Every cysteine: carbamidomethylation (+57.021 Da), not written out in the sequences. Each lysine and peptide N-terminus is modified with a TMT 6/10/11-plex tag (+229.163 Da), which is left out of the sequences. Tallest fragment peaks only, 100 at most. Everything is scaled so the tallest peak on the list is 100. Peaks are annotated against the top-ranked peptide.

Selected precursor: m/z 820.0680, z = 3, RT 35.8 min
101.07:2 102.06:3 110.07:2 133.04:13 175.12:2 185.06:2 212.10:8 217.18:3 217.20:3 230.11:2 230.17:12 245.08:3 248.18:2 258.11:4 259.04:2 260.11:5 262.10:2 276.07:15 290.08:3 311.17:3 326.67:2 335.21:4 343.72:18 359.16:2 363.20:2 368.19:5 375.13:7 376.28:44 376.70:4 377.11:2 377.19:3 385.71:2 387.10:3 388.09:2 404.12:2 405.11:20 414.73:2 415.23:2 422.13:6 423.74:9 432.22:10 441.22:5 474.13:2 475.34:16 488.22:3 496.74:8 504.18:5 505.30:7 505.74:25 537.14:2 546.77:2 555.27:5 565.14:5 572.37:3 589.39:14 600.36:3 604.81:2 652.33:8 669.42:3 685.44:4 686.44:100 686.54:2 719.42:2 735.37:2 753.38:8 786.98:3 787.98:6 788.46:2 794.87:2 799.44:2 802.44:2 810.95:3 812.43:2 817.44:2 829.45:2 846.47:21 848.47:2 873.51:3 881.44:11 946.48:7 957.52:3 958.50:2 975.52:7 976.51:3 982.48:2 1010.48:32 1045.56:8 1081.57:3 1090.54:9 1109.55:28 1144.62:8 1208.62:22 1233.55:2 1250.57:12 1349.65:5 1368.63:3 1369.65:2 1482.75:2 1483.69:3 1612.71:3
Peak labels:
| m/z | ion |
|---|---|
| 376.28 | y1 |
| 475.34 | y2 |
| 589.39 | y3 |
| 686.44 | y4 |
| 343.72 | y4^2 |
| 846.47 | y5 |
| 423.74 | y5^2 |
| 975.52 | y6 |
| 1090.54 | y7 |
| 1250.57 | y8 |
| 1349.65 | y9 |
| 652.33 | b3 |
| 753.38 | b4 |
| 881.44 | b5 |
| 1010.48 | b6 |
| 1109.55 | b7 |
| 1208.62 | b8 |
| 572.37 | y3-NH3 |
| 669.42 | y4-NH3 |
| 335.21 | y4-NH3^2 |
| 829.45 | y5-NH3 |
| 415.23 | y5-NH3^2 |
| 1233.55 | y8-NH3 |
| 735.37 | b4-H2O |
| 817.44 | b5-CH4SO |
| 946.48 | b6-CH4SO |
| 1045.56 | b7-CH4SO |
| 1144.62 | b8-CH4SO |
| 212.10 | internal PN |
| 230.11 | internal TQ |
| 245.08 | internal DE |
| 258.11 | internal QE |
| 260.11 | internal VC |
| 276.07 | internal CD |
| 290.08 | internal EC |
| 311.17 | internal PNV |
| 359.16 | internal TQE |
| 375.13 | internal VCD |
| 387.10 | internal CDE-H2O |
| 405.11 | internal CDE |
| 504.18 | internal VCDE |
| 565.14 | internal CDEC |
| 101.07 | imm Q |
| 102.06 | imm E |
| 133.04 | imm C(cam) |
| 230.17 | tag ion |
Putative peptide: FQM(ox)TQEVVCDECPNVK
Posterior probability: 0.99
Cleavages seen: 13 of 15; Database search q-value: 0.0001; Organism: Rattus norvegicus

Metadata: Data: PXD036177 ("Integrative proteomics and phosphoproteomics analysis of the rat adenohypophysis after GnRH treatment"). Sample organism: Rattus norvegicus. Sample details: material: adenohypophysis; multiplexed conditions: negative control and GnRH (gonadorelin) treated. The digestion used trypsin. Fragmentation by HCD; spectra measured on Q Exactive HF.